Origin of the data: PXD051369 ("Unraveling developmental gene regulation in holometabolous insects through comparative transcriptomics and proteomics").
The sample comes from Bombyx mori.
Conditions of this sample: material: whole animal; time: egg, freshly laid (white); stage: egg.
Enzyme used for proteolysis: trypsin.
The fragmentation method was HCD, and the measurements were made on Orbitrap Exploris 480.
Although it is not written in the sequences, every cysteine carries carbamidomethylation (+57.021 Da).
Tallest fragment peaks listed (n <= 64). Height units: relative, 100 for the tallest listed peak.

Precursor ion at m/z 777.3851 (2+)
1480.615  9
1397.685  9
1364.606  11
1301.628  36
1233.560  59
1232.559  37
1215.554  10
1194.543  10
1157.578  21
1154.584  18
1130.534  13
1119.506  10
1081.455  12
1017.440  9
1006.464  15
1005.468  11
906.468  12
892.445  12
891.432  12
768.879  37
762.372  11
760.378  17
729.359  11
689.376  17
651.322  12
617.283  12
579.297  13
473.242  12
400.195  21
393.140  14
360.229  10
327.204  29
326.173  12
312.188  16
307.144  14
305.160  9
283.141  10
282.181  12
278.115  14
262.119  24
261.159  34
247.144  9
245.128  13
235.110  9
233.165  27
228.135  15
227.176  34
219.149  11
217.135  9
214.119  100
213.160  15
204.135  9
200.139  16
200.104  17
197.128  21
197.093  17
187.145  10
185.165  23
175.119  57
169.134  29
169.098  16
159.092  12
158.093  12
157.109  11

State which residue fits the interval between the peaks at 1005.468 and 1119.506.
The interval measures 114.038 and matches asparagine (N), residue mass 114.043.

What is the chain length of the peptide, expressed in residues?
The peptide is 12 residues long.

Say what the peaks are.
157.11: y1-H2O
158.09: y1-NH3
175.12: y1
400.20: b3
729.36: b6
768.88: precursor-NH3^2
1005.47: b8
1119.51: b9
1154.58: y9
1397.69: y11

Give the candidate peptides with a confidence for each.
RQDLSEFENFLR
Match probability: 0.90
Alternative assignments: none in contention
Looks chimeric with: VNIVFNYDMPEDSDTYLHR/3 at m/z 776.69, with b2 214.12, b3 327.20, y5 689.38, y7 891.43, y8 1006.46, y10 1232.56